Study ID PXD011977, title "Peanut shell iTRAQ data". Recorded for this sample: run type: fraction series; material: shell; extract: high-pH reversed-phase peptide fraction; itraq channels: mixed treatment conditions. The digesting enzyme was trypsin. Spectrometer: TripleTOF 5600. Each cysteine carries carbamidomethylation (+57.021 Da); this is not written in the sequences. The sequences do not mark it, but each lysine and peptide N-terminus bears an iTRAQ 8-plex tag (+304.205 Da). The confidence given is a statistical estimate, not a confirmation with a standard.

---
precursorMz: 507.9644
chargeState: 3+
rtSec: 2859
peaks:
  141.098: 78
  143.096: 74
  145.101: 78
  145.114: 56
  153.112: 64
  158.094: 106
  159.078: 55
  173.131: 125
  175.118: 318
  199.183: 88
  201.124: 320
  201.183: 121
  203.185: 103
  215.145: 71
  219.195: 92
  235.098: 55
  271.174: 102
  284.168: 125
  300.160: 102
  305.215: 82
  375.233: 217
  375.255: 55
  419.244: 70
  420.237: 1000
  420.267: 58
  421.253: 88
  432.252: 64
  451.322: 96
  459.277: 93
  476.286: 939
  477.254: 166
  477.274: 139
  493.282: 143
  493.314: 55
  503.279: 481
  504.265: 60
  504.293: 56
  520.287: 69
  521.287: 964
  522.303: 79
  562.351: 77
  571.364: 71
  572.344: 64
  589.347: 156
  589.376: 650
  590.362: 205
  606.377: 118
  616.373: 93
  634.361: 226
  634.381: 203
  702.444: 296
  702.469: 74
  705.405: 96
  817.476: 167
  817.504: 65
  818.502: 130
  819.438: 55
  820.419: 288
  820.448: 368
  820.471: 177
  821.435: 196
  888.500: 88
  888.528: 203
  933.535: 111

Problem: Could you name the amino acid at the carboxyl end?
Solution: R = arginine.

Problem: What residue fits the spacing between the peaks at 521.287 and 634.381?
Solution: It works out to 113.094, which fits leucine or isoleucine (L/I) (residue mass 113.084).

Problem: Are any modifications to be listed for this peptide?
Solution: The answer is no.

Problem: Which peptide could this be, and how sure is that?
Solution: DTIADIITSIR [very high]

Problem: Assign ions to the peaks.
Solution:
158.094 → y1-NH3
175.118 → y1
201.124 → internal SI
271.174 → y2-NH3
305.215 → tag ion
375.233 → y3
420.237 → b1
476.286 → y4
503.279 → b2-H2O
521.287 → b2
571.364 → y5-H2O
572.344 → y5-NH3
589.376 → y5
606.377 → a3
634.381 → b3
702.444 → y6
705.405 → b4
817.476 → y7
820.448 → b5
888.528 → y8
933.535 → b6

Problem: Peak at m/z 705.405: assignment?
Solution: That peak, m/z 705.405, is b4: the first 4 residues (DTIA), charge 1+.